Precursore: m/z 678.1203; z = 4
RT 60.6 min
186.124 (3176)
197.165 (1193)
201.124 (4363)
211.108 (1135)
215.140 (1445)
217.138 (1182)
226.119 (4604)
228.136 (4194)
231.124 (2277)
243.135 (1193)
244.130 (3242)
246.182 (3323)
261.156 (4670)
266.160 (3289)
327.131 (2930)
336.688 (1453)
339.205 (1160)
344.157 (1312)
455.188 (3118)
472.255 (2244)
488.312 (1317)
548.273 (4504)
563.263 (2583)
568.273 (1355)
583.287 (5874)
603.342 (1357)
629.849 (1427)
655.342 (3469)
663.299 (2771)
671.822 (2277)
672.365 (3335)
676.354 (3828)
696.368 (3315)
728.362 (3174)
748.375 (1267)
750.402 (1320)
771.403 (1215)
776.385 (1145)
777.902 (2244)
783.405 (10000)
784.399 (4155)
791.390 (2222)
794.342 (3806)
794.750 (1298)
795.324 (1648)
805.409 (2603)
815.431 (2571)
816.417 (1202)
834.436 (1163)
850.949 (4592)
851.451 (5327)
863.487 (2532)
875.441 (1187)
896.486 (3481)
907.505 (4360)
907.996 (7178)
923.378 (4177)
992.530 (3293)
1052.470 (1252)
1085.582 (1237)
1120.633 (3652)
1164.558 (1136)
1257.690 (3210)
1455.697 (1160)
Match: SLKPNDQILAEDKHKELFDELVK, almost certain
Chemical formula: C121H197N31O39
Monoisotopic mass: 2708.4385 Da
Matched intensity: 40%
Backbone bonds with an ion: 16 of 22
Source protein: Adenosine kinase (ADK, P55263)
Position in protein: 49-71
Organism: Homo sapiens
Observed mass: 2708.452 Da
Order taken from the database: S1-L2, K3-N5, E11-K13, V22-K23
Annotation:
b7	783.405
y14++ isotope	851.451
y14++	850.949
b2	201.124
y15++	907.505
b20+++	784.399
y9	1120.633
b8	896.486
b6	655.342
y2	246.182
y8	992.530
y10	1257.690
int. PNDQ	455.188
int. PND	327.131
y13++	815.431
y7	863.487
y5	603.342
int. PNDQI	568.273
y6	750.402
y4	488.312
y18++	1085.582

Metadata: The biological source of the sample is Homo sapiens. Experimental condition: material: cultured colon cancer cells; method: Q Exactive LC-MS/MS. Acquired with HCD fragmentation.